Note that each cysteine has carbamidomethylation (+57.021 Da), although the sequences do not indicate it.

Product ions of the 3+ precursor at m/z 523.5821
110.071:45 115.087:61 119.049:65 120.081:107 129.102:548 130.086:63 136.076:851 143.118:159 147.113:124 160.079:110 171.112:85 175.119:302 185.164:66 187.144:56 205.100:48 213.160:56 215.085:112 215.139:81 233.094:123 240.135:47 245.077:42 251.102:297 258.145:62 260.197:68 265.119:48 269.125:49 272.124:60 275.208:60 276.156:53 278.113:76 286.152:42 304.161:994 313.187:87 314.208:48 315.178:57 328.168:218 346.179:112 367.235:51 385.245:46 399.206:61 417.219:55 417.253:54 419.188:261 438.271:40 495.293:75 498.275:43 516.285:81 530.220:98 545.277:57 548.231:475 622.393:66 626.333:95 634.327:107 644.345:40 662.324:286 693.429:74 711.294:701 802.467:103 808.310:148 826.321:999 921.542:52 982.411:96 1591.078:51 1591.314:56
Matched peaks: 175.119: y(1) +R, 304.161: y(2) +E, 419.188: y(3) +D, 548.231: y(4) +E, 711.294: y(5) +Y, 826.321: y(6) +D, 982.411: y(8) +GV, 233.094: b(2) +MT, 346.179: b(3) +L, 516.285: b(5) +VA, 644.345: b(7) +AG, 286.152: y(2)-H2O, 530.220: y(4)-H2O, 808.310: y(6)-H2O, 215.085: b(2)-H2O, 328.168: b(3)-H2O, 498.275: b(5)-H2O, 626.333: b(7)-H2O, 205.100: a(2), 143.118: VA-CO internal, 171.112: VA internal, 185.164: LV-CO internal, 187.144: TL-CO internal, 213.160: LV internal, 215.139: TL internal, 245.077: ED internal, 272.124: GVD internal, 314.208: TLV internal, 385.245: TLVA internal, 136.076: imm Y
ID: MTLVAAGVDYEDER (prob. 98%)
Theoretical neutral mass: 1567.7188 Da
Precursor mass error: +3.6 ppm
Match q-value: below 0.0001
Measured neutral mass: 1567.724 Da
Order taken from the database: M1-T2, V4-A5

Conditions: This one is from Schistosoma mansoni. Experimental condition: material: esophageal fragment; time: adult, 45 days after mouse infection. Enzyme: trypsin.